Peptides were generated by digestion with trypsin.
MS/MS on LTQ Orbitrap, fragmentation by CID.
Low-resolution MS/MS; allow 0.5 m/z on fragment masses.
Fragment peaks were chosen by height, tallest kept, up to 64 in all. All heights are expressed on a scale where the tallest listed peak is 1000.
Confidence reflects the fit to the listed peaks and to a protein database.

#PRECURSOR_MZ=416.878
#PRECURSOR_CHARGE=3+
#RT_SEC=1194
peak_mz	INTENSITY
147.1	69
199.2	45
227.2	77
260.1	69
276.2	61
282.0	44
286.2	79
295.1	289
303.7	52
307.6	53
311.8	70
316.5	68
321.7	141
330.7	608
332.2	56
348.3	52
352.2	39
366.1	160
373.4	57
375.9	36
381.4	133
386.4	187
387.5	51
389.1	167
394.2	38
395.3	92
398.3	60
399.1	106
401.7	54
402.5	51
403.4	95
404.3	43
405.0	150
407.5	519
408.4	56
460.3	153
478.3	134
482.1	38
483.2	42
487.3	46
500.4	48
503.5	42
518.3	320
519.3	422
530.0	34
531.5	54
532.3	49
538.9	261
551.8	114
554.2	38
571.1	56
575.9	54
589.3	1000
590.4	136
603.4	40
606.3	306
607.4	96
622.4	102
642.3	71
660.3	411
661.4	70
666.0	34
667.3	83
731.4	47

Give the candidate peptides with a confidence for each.
KMAEEAAELEK (99%)

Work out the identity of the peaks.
[(589.3, "y_5"), (330.7, "y_6++ or b_6++"), (660.3, "y_6 or b_6"), (518.3, "y_4"), (295.1, "y_5++ or b_5++"), (386.4, "y_7-H2O++"), (389.1, "y_3"), (366.1, "b_7++"), (321.7, "b_6-H2O++ or y_6-H2O++"), (590.4, "y_5 iso1"), (478.3, "b_9-H2O++"), (551.8, "b_10++ or y_10-H2O++"), (395.3, "y_7++"), (147.1, "y_1"), (260.1, "b_2"), (276.2, "y_2"), (731.4, "b_7")]

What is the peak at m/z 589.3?
The peak at m/z 589.3 is the ion y_5, which here means the last 5 residues (AELEK), charge 1+.